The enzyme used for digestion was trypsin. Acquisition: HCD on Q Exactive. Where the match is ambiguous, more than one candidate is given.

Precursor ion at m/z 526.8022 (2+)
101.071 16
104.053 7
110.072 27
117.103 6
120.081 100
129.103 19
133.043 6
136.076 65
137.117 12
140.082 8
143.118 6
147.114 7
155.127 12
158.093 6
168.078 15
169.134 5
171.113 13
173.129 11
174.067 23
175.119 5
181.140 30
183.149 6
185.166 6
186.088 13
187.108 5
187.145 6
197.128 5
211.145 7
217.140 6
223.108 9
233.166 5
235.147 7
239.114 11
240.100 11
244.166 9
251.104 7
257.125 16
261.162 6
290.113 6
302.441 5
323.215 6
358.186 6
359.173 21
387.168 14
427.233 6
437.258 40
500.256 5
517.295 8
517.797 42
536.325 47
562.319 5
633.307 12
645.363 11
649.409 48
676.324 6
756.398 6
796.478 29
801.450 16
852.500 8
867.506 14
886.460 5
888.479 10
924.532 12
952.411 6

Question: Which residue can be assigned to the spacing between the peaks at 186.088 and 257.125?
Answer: The step is 71.037; alanine (A) has residue mass 71.037 and matches it.

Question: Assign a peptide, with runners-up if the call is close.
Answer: QGAFLVNAAR[Label:13C(6)] - 99%

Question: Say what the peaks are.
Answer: 120.08 -> Imm-F, 649.41 -> y6, 536.33 -> y5, 517.80 -> precursor-H2O++, 437.26 -> y4, 181.14 -> y1, 796.48 -> y7, 257.13 -> b3, 101.07 -> a1, 168.08 -> b2-H2O, 867.51 -> y8, 387.17 -> b4-NH3, 186.09 -> b2, 924.53 -> y9, 240.10 -> b3-NH3, 239.11 -> b3-H2O, 235.15 -> y2-NH3, 261.16 -> internal FL, 158.09 -> a2, 323.22 -> y3, 500.26 -> b5-NH3, 233.17 -> internal FL-CO

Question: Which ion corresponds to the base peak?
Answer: Ion Imm-F is the peak at m/z 120.081: the immonium ion of phenylalanine.

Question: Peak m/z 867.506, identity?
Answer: You are looking at y8 at m/z 867.506, which corresponds to the last 8 residues (AFLVNAAR), charge 1+.